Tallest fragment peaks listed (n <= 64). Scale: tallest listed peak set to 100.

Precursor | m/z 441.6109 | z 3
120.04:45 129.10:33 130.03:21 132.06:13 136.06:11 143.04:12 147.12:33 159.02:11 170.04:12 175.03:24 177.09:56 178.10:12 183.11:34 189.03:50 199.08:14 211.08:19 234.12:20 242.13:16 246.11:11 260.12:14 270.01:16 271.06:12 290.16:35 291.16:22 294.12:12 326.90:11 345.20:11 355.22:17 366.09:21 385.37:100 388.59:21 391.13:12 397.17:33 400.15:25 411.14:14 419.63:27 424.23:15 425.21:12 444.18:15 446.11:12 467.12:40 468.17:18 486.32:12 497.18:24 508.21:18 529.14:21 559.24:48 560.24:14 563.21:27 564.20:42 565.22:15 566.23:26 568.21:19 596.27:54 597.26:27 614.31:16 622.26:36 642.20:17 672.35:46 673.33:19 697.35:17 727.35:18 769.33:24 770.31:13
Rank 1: NREPVIQLLLK
Estimated confidence: firm
Modified residues: none; Molecular formula: C60H107N17O16; Precursor mass error: +2.0 ppm
Fragment assignments:
129.10  y1-18
136.06  b2^2
147.12  y1
242.13  y2-18
260.12  y2
355.22  b6^2 or y3-18
400.15  b3
486.32  y4
497.18  b4
596.27  b5
597.26  b5 M+1
614.31  y5
727.35  y6

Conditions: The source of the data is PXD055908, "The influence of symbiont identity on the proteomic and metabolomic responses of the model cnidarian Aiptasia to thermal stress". organism=Exaiptasia diaphana. Recorded for this sample: material: host tissue fraction (symbionts removed). Digest: trypsin. Which instrument and fragmentation? Orbitrap Fusion Lumos and HCD. Low-resolution MS/MS; allow 0.5 m/z on fragment masses.